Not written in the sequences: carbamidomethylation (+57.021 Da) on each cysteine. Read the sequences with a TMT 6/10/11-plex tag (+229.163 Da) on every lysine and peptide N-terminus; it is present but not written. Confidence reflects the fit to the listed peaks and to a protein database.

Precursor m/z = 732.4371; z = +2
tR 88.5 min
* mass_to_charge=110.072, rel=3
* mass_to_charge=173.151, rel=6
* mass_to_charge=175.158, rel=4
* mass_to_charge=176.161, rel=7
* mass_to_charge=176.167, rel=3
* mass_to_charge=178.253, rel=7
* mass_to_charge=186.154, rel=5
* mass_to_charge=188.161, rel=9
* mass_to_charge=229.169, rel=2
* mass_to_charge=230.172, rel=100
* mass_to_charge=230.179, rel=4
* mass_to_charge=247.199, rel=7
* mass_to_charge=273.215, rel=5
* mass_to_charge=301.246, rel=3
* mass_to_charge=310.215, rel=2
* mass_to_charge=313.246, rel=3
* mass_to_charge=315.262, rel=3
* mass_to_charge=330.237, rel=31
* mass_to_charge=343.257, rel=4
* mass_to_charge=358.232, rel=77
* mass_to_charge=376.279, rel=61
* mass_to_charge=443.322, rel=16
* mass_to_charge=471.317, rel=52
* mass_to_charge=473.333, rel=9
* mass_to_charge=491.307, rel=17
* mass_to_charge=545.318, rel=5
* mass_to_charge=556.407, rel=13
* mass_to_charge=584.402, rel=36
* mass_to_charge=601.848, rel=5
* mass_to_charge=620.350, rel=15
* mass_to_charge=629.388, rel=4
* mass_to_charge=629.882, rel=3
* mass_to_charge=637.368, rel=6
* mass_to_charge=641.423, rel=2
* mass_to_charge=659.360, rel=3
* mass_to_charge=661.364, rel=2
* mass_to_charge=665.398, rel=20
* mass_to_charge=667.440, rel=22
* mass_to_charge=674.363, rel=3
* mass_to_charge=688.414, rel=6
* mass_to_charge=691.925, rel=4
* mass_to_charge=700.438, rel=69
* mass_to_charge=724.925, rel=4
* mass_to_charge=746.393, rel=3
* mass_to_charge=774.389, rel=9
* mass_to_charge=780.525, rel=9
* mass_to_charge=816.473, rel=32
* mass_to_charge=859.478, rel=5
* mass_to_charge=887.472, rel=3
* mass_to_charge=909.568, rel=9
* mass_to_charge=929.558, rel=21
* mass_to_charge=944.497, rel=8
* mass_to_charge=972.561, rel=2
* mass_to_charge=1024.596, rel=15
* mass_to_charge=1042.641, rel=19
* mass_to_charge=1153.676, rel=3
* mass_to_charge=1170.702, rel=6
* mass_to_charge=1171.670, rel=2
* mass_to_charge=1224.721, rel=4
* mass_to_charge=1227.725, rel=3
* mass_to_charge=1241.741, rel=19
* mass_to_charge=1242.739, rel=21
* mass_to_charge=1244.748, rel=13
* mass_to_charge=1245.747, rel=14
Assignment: QLLM(+15.99)LEDK - 99%
Modified residues: oxidation on M4 | Precursor error: +8.6 ppm | Matched intensity: 70% | Bonds covered: 6 of 7 | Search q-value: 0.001 | Protein match: Uncharacterized protein (Dhaf_1263, B8G1A5) | Protein positions: 123-130 | Species: Desulfitobacterium hafniense | Measured neutral mass: 1462.860 Da | Residues the ladder does not order: M4-L5
Ions assigned:
- cleaved tag, 230.172
- a1, 330.237
- b1, 358.232
- y1, 376.279
- a2, 443.322
- b2, 471.317
- y2, 491.307
- a3, 556.407
- b3, 584.402
- y3, 620.350
- b4-CH4SO, 667.440
- p-CH4SO++, 700.438
- b5-CH4SO, 780.525
- y5-CH4SO, 816.473
- b6-CH4SO, 909.568
- y6-CH4SO, 929.558
- b7-CH4SO, 1024.596
- y7-CH4SO, 1042.641

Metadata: Sample species: Desulfitobacterium hafniense DCB-2. Experimental condition: strain: DCB-2; material: cells; extract: OFF-Gel peptide fraction; fraction: 02. Proteolytic enzyme: trypsin. Data were collected with HCD fragmentation on Orbitrap Fusion Lumos.